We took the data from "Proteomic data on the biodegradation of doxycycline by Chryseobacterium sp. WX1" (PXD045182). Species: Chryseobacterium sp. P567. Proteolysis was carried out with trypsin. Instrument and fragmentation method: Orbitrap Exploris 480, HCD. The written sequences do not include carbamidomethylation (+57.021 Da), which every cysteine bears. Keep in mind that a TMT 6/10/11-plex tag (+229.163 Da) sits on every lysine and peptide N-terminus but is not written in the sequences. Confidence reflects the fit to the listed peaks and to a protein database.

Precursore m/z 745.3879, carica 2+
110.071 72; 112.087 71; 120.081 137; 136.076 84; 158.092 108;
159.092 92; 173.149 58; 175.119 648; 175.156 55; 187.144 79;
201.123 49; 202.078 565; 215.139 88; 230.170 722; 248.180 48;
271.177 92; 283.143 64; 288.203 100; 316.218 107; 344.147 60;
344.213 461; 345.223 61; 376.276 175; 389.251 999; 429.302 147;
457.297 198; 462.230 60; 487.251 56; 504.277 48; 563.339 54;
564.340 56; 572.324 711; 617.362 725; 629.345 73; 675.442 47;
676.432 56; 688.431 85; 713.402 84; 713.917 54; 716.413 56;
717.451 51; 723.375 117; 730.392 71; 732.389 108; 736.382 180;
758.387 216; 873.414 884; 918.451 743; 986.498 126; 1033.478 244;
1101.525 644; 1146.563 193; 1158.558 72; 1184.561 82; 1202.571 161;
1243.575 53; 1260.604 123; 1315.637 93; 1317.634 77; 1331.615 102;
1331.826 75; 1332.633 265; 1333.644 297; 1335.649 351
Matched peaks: {"immonium R-NH3": 112.087, "y(1)-NH3+": 158.092, "y(1)+": 175.119, "int. TL-CO": 187.144, "int. TL": 215.139, "whole tag": 230.170, "y(2)-NH3+": 271.177, "y(2)+": 288.203, "a(1)+": 316.218, "int. DLD": 344.147, "b(1)+": 344.213, "y(3)+": 389.251, "a(2)+": 429.302, "b(2)+": 457.297, "y(4)-NH3+": 487.251, "y(4)+": 504.277, "b(3)+": 572.324, "y(5)+": 617.362, "b(4)+": 629.345, "a(5)+": 730.392, "y(6)+": 732.389, "precursor-H2O++": 736.382, "b(5)+": 758.387, "b(6)+": 873.414, "y(8)+": 918.451, "b(7)+": 986.498, "y(9)+": 1033.478, "b(8)+": 1101.525, "y(10)+": 1146.563, "b(9)-H2O+": 1184.561, "b(9)+": 1202.571}
Putative IDs: {"NIDGEDLDTLR": "very high"}
Molecular formula: C59[13C]4H105N16[15N]O24; Calculated monoisotopic mass: 1488.7623 Da; Intensity explained: 71%; Cleavages seen: 10 of 10; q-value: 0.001; Order taken from the database: none